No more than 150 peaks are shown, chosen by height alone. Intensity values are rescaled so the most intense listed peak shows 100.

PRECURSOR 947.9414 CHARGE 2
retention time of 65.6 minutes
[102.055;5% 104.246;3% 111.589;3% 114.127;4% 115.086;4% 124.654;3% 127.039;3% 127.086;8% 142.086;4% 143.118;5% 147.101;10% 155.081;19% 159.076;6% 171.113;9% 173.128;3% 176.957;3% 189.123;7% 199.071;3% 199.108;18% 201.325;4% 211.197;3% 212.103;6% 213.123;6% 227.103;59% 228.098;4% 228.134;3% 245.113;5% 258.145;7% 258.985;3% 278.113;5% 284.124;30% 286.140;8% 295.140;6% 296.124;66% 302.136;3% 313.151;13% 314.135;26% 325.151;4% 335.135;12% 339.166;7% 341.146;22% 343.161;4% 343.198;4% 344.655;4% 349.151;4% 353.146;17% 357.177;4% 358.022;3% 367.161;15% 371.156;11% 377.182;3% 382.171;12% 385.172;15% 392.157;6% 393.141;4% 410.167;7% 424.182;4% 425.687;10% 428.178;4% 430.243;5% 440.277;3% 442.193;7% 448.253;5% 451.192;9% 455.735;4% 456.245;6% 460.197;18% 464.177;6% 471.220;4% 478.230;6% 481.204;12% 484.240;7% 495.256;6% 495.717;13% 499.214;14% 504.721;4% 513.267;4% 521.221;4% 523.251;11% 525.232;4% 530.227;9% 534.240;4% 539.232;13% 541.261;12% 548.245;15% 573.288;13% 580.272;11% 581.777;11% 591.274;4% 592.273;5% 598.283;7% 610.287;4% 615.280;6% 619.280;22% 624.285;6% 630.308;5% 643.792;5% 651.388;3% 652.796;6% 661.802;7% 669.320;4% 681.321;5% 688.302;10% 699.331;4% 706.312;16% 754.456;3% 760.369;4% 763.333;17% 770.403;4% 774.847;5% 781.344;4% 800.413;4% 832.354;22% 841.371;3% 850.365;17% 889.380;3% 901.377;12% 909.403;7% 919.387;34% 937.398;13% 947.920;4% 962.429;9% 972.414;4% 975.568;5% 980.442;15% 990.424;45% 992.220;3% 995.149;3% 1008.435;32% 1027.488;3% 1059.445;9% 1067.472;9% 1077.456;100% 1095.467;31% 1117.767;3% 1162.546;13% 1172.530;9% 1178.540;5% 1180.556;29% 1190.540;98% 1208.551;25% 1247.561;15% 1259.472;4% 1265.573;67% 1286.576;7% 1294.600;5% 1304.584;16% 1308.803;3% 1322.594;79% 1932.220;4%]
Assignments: 189.123: y2 +VA | 573.288: y6 | 630.308: y7 +G | 800.413: y9 +LG | 548.245: b1 +(tmtpro)-Y(ph) | 619.280: b2 +A | 706.312: b3 +S | 763.333: b4 +G | 850.365: b5 +S | 937.398: b6 +S | 1008.435: b7 +A | 1095.467: b8 +S | 1208.551: b9 +L | 1265.573: b10 +G | 1322.594: b11 +G | 171.113: y2-H2O | 669.320: y8-H2O | 688.302: b3-H2O | 832.354: b5-H2O | 919.387: b6-H2O | 990.424: b7-H2O | 1077.456: b8-H2O | 1190.540: b9-H2O | 1247.561: b10-H2O | 1304.584: b11-H2O | 909.403: a6 | 980.442: a7 | 1067.472: a8 | 1180.556: a9 | 1294.600: a11 | 127.086: internal-GP-CO | 155.081: internal-GP | 159.076: internal-AS | 199.108: internal-PE-CO | 212.103: internal-GGP | 227.103: internal-PE | 228.134: internal-LGG | 258.145: internal-SLG | 284.124: internal-GPE | 296.124: internal-PES-H2O | 314.135: internal-PES | 341.146: internal-GGPE | 371.156: internal-GPES | 385.172: internal-PESA | 484.240: internal-PESAV | 102.055: imm(E)
Best hit: (tmtpro)-Y(ph)ASGSSASLGGPESAVA
Posterior probability: 0.99
Close rivals: none in contention
PTMs: a TMTpro tag on the N-terminus and phosphorylation on Y1
Formula: C71[13C]7H125N18[15N]2O32P
Source protein: Plectin (PLEC, Q15149)
Organism: Homo sapiens

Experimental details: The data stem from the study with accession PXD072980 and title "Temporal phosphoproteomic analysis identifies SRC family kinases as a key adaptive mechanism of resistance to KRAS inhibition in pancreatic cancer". The sample was taken from Homo sapiens. The sample: strain: SU.86.86; material: pancreatic cancer cells. Digestion: trypsin. Recorded with HCD fragmentation (instrument: Orbitrap Exploris 480).